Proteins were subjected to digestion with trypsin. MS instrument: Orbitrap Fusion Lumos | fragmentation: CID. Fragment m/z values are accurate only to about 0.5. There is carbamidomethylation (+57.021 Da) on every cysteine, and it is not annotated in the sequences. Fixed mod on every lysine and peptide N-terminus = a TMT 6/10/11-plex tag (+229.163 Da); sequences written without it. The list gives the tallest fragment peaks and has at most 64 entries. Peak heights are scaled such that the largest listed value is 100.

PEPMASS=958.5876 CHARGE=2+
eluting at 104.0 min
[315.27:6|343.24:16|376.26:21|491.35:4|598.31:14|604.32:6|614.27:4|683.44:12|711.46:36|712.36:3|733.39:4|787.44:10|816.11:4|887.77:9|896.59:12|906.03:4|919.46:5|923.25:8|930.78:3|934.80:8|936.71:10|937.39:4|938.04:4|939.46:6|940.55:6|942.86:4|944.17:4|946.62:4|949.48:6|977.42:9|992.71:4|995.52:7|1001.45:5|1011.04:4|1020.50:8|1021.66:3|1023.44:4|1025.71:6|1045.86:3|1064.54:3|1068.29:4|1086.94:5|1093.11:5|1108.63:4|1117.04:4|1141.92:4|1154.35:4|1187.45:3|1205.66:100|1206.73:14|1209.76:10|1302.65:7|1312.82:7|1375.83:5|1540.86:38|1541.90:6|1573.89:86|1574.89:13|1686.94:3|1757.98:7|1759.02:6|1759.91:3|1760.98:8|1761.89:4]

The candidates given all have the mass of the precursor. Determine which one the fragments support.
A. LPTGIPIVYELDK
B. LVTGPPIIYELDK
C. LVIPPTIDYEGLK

Answer: A
Tally of matched b and y ions: 17 for A, 11 for B and 5 for C.

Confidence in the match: high, 99%
Labelled peaks:
a1: 315.27
b1: 343.24
y1: 376.26
y2: 491.35
b4: 598.31
y3: 604.32
a5: 683.44
b5: 711.46
b5 isotope: 712.36
y4: 733.39
y12^2: 787.44
y5: 896.59
a8: 992.71
y6: 995.52
y7: 1108.63
y8: 1205.66
y8 isotope: 1206.73
b10: 1312.82
y10: 1375.83
b12: 1540.86
b12 isotope: 1541.90
y12: 1573.89
y12 isotope: 1574.89